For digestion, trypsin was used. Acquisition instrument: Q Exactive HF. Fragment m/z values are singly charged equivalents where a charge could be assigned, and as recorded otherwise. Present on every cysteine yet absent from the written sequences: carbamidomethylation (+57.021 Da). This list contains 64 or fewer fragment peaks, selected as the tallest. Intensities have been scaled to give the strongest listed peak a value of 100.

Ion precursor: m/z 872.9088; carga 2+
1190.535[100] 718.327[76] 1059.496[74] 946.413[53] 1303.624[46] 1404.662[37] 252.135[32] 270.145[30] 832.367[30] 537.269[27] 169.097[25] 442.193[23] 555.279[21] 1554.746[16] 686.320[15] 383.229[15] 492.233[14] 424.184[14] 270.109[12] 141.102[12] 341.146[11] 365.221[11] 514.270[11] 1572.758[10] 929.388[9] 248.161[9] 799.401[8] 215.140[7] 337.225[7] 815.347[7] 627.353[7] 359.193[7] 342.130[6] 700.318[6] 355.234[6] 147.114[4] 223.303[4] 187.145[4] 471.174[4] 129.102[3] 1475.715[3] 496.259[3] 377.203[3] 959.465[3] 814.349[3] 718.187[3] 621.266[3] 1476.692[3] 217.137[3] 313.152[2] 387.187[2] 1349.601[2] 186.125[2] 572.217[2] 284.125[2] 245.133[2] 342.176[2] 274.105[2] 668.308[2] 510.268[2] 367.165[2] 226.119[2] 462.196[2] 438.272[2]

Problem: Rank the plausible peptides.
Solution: GDPATLMLNNPEDETK - 0.99

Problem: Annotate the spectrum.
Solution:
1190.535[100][y10] 718.327[76][y6] 1059.496[74][y9] 946.413[53][y8] 1303.624[46][y11] 1404.662[37][y12] 252.135[32][internal-PAT-H2O] 270.145[30][internal-PAT] 832.367[30][y7] 537.269[27][b6-H2O] 169.097[25][internal-PA] 442.193[23][b5] 555.279[21][b6] 1554.746[16][y14-H2O] 686.320[15][b7] 383.229[15][internal-PATL] 492.233[14][y4] 424.184[14][b5-H2O] 270.109[12][b3] 141.102[12][internal-PA-CO] 341.146[11][b4] 365.221[11][?] 514.270[11][internal-PATLM] 1572.758[10][y14] 929.388[9][y8-NH3] 248.161[9][y2] 799.401[8][b8] 215.140[7][internal-TL] 337.225[7][?] 815.347[7][y7-NH3] 627.353[7][internal-PATLML] 359.193[7][y3-H2O] 342.130[6][internal-PED] 700.318[6][y6-H2O] 355.234[6][?] 147.114[4][y1] 223.303[4][?] 187.145[4][internal-TL-CO] 471.174[4][internal-PEDE] 129.102[3][y1-H2O] 1475.715[3][y13] 496.259[3][?] 377.203[3][y3] 959.465[3][?] 814.349[3][y7-H2O] 718.187[3][?] 621.266[3][y5] 1476.692[3][?] 217.137[3][internal-LM-CO] 313.152[2][a4] 387.187[2][?] 1349.601[2][?] 186.125[2][?] 572.217[2][internal-PEDET] 284.125[2][internal-DPA] 245.133[2][internal-LM] 342.176[2][internal-LNN] 274.105[2][?] 668.308[2][b7-H2O] 510.268[2][?] 367.165[2][?] 226.119[2][?] 462.196[2][?] 438.272[2][?]

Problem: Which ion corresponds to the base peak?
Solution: The peak at m/z 1190.535 is y10: the last 10 residues (MLNNPEDETK), charge 1+.

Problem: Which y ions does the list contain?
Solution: y1, y2, y3, y4, y5, y6, y7, y8, y9, y10, y11, y12, y13 and y14.

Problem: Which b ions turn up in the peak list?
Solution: b3, b4, b5, b6, b7 and b8.